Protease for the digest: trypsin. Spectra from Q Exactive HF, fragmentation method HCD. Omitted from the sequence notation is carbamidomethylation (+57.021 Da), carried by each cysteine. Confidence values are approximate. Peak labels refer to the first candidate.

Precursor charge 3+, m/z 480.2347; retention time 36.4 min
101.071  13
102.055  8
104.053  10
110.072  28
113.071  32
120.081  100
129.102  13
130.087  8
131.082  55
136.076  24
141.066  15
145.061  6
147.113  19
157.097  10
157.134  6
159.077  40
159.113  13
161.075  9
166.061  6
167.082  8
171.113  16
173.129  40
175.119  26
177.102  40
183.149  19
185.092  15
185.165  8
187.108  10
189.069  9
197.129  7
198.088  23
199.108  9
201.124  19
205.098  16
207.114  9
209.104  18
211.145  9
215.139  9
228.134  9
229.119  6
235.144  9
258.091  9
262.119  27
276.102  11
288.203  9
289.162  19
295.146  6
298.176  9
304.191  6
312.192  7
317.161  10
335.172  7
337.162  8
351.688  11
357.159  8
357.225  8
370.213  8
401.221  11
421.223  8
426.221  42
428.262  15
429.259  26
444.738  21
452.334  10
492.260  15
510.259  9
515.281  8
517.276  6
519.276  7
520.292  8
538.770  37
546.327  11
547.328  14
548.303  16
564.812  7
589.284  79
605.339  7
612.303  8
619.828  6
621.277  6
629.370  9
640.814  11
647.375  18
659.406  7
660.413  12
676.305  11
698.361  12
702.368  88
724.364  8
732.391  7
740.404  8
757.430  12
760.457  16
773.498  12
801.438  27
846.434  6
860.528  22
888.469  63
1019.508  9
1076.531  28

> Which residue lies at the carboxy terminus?
R = arginine.

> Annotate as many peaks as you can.
- M immonium, 104.053
- H immonium, 110.072
- F immonium, 120.081
- a2, 131.082
- Y immonium, 136.076
- b2-18, 141.066
- SG internal, 145.061
- b2, 159.077
- SV-28 internal, 159.113
- GM-28 internal, 161.075
- y1, 175.119
- SV internal, 187.108
- GM internal, 189.069
- b3-18, 198.088
- y3-17(2+), 205.098
- GMS-18 internal, 258.091
- GFG internal, 262.119
- GMS internal, 276.102
- y2, 289.162
- y4(2+), 295.146
- y5(2+), 351.688
- y6(2+), 401.221
- y3, 426.221
- y7(2+), 444.738
- y8(2+), 510.259
- y9(2+), 538.770
- y4, 589.284
- y10(2+), 612.303
- y11(2+), 640.814
- y5, 702.368
- y6, 801.438
- y7, 888.469
- y8, 1019.508
- y9, 1076.531

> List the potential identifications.
ASGFGMSVLYHNR [near certain, 99%]